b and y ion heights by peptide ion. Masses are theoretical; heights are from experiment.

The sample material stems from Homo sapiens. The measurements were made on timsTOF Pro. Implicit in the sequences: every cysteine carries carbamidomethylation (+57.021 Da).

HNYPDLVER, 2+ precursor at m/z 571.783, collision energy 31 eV
> 252.109/76 <b2>
> 403.230/26 <y3>
> 415.172/20 <b3>
> 512.225/17 <b4>
> 516.314/25 <y4>
> 627.252/11 <b5>
> 631.341/29 <y5>
> 728.394/100 <y6>
> 839.405/18 <b7>
> 891.457/57 <y7>
> 1005.500/50 <y8>

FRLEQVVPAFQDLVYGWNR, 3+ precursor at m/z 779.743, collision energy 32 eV
> 289.162/31 <y2>
> 337.685/19 <b5^2>
> 436.753/21 <b7^2>
> 475.241/48 <y3>
> 485.279/11 <b8^2>
> 520.798/25 <b9^2>
> 532.263/100 <y4>
> 546.303/23 <b4>
> 575.786/34 <y9^2>
> 594.332/33 <b10^2>
> 649.320/5 <y10^2>
> 658.362/39 <b11^2>
> 674.362/51 <b5>
> 695.326/73 <y5>
> 715.875/19 <b12^2>
> 733.365/38 <y12^2>
> 772.417/39 <b13^2>
> 773.430/30 <b6>
> 794.394/36 <y6>
> 821.951/36 <b14^2>
> 872.499/57 <b7>
> 896.462/12 <y15^2>
> 907.478/5 <y7>
> 969.552/17 <b8>
> 1022.505/44 <y8>
> 1040.589/31 <b9>
> 1150.564/12 <y9>
> 1297.632/5 <y10>
> 1465.722/4 <y12>

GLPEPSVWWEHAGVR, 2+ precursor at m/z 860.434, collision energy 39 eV
> 397.208/58 <b4>
> 539.305/62 <y5>
> 668.347/51 <y6>
> 680.361/49 <b7>
> 854.427/87 <y7>
> 866.441/61 <b8>
> 1040.506/41 <y8>
> 1323.659/100 <y11>

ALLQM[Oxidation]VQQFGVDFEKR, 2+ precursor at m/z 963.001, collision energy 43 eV
> 298.213/54 <b3>
> 303.214/74 <y2>
> 426.271/56 <b4>
> 432.257/100 <y3>
> 573.307/56 <b5>
> 579.325/63 <y4>
> 672.375/54 <b6>
> 694.352/74 <y5>
> 793.420/71 <y6>
> 800.433/10 <b7>
> 850.442/61 <y7>
> 928.492/38 <b8>
> 997.510/45 <y8>
> 1075.560/54 <b9>
> 1125.569/10 <y9>
> 1253.627/12 <y10>
> 1352.696/25 <y11>
> 1627.790/37 <y13>

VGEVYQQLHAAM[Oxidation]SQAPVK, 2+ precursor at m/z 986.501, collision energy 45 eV
> 286.140/79 <b3>
> 343.234/100 <y3>
> 385.208/22 <b4>
> 414.271/38 <y4>
> 548.271/38 <b5>
> 629.362/92 <y6>
> 676.330/25 <b6>
> 776.397/25 <y7>
> 847.434/42 <y8>
> 917.473/34 <b8>
> 918.471/44 <y9>
> 1054.532/10 <b9>
> 1055.530/40 <y10>
> 1125.569/37 <b10>
> 1168.614/23 <y11>
> 1558.732/10 <b14>

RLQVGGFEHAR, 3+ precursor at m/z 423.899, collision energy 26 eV
> 246.156/57 <y2>
> 270.192/100 <b2>
> 383.215/8 <y3>
> 387.188/68 <y7^2>
> 398.251/64 <b3>
> 512.258/44 <y4>
> 512.770/82 <b9^2>
> 611.362/55 <b6>
> 659.326/9 <y5>
> 716.347/43 <y6>
> 773.369/43 <y7>
> 872.437/31 <y8>
> 887.473/18 <b8>

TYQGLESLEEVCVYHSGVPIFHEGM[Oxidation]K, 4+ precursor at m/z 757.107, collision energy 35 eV
> 265.118/65 <b2>
> 294.148/37 <y2>
> 351.170/34 <y3>
> 382.673/60 <y6^2>
> 393.177/49 <b3>
> 439.215/39 <y7^2>
> 450.198/64 <b4>
> 480.212/63 <y4>
> 487.742/94 <y8^2>
> 563.282/53 <b5>
> 609.303/66 <y11^2>
> 617.271/43 <y5>
> 677.832/37 <y12^2>
> 692.325/15 <b6>
> 759.364/54 <y13^2>
> 764.340/89 <y6>
> 779.357/100 <b7>
> 808.898/42 <y14^2>
> 877.424/21 <y7>
> 888.913/52 <y15^2>
> 938.448/36 <y16^2>
> 974.476/34 <y8>
> 1002.969/85 <y17^2>
> 1026.473/65 <b18^2>
> 1067.490/40 <y18^2>
> 1073.545/73 <y9>
> 1124.032/45 <y19^2>
> 1131.541/47 <b20^2>
> 1150.526/33 <b10>
> 1167.548/44 <y20^2>
> 1217.598/17 <y11>
> 1232.070/40 <y21^2>
> 1317.122/47 <y23^2>
> 1354.657/18 <y12>

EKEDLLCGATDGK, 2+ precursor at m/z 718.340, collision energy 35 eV
> 420.209/80 <y4>
> 491.246/65 <y5>
> 502.214/46 <b4>
> 548.267/29 <y6>
> 708.298/100 <y7>
> 728.383/40 <b6>
> 821.382/42 <y8>
> 934.466/47 <y9>
> 1049.493/73 <y10>
> 1178.536/44 <y11>
> 1232.546/27 <b11>